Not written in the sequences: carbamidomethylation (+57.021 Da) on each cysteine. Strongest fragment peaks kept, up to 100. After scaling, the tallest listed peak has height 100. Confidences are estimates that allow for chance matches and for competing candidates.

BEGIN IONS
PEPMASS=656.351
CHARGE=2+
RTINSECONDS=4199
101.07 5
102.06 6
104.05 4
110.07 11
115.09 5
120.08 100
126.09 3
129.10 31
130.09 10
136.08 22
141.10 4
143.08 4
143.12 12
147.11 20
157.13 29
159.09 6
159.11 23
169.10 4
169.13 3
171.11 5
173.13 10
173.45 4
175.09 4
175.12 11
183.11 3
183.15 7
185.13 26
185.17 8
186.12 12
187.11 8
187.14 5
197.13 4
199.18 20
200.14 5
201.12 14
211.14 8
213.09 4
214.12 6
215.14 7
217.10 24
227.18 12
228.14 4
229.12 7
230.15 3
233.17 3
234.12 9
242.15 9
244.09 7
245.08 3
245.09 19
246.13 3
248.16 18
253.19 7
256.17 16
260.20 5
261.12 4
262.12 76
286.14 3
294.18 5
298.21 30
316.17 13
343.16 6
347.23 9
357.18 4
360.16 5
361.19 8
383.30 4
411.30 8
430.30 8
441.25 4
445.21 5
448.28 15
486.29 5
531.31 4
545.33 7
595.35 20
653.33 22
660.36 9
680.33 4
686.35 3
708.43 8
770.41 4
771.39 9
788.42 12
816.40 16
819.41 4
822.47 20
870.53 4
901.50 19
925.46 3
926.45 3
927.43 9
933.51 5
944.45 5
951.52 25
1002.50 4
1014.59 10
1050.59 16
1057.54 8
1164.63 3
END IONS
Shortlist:
  FNVENLFTVTK (prob. 99%)
Formula: C61H94N14O18; Theoretical neutral mass: 1310.6871 Da; Intensity explained: 39%; Peptide ends: one end was not made by the enzyme
Peak annotations:
* 147.11 = y1
* 248.16 = y2
* 347.23 = y3
* 448.28 = y4
* 595.35 = y5
* 708.43 = y6
* 822.47 = y7
* 951.52 = y8
* 1050.59 = y9
* 1164.63 = y10
* 262.12 = b2
* 361.19 = b3
* 129.10 = y1-H2O
* 130.09 = y1-NH3
* 230.15 = y2-H2O
* 933.51 = y8-H2O
* 245.09 = b2-NH3
* 234.12 = a2
* 343.16 = int(NVE)
* 357.18 = int(ENL)
* 102.06 = immonium E
* 120.08 = immonium F

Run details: Enzymatic digestion was performed using trypsin. The fragmentation method was HCD, and the measurements were made on Orbitrap Fusion Lumos.